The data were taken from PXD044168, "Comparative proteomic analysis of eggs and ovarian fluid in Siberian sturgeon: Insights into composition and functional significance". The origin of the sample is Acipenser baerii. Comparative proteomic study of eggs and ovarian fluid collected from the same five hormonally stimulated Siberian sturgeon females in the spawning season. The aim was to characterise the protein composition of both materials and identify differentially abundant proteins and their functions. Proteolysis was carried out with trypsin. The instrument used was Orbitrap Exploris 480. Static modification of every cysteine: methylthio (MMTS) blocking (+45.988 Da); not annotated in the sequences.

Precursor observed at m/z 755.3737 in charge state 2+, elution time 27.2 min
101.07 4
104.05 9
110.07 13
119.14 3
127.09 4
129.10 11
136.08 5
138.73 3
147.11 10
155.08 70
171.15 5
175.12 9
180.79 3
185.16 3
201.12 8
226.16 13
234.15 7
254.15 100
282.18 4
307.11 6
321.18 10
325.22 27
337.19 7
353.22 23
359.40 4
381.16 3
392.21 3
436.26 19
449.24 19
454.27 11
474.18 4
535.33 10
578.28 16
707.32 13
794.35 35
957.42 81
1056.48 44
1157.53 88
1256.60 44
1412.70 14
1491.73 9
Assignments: 147.11 -> y1, 234.15 -> y2, 321.18 -> y3, 392.21 -> y4, 449.24 -> y5, 578.28 -> y6, 707.32 -> y7, 794.35 -> y8, 957.42 -> y9, 1056.48 -> y10, 1157.53 -> y11, 1256.60 -> y12, 1412.70 -> y14, 155.08 -> b2, 254.15 -> b3, 353.22 -> b4, 454.27 -> b5, 129.10 -> y1-H2O, 436.26 -> b5-H2O, 535.33 -> b6-H2O, 127.09 -> a2, 226.16 -> a3, 325.22 -> a4, 201.12 -> internal VT, 136.08 -> Imm-Y
Candidate sequences:
1. PGVVTVYSEEGASSK	confident
Mods: none | Elemental formula: C65H104N16O25 | Calculated monoisotopic mass: 1508.7359 Da | Precursor mass error: -2.0 ppm | Cleavages seen: 14 of 14 | From protein: ATP synthase F(1) complex subunit delta, mitochondrial (ATP5F1D, A0AAD8FTA5) | Residues: 76-90 | Observed mass: 1508.733 Da | Residues the ladder does not order: none